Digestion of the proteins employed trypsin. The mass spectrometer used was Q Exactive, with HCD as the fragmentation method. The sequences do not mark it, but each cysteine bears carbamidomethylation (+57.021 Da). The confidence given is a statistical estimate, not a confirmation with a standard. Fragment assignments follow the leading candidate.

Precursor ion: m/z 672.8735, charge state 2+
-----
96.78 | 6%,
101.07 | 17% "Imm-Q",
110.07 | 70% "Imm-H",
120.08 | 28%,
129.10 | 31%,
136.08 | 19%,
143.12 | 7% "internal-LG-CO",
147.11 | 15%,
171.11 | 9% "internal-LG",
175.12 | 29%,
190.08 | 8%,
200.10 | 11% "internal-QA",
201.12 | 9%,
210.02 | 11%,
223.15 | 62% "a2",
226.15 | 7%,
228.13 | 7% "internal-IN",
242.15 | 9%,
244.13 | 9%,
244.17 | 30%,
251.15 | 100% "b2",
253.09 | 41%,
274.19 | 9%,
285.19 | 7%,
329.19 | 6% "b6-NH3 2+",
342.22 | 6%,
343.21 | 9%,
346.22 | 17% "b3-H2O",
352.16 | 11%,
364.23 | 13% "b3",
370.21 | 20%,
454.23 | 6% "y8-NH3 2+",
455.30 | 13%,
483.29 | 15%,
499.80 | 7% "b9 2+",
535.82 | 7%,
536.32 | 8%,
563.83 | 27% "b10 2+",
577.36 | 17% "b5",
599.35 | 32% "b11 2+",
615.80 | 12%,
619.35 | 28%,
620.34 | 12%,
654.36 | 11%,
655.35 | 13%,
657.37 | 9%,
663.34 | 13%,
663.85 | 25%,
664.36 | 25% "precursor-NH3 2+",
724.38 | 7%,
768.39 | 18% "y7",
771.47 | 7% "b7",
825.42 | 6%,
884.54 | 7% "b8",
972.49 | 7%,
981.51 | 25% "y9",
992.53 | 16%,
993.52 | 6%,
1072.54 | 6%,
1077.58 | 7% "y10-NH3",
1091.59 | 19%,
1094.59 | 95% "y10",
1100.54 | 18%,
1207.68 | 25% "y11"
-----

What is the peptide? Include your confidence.
HLLGRPPINQAE, probability 99%

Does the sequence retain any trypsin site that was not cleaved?
None.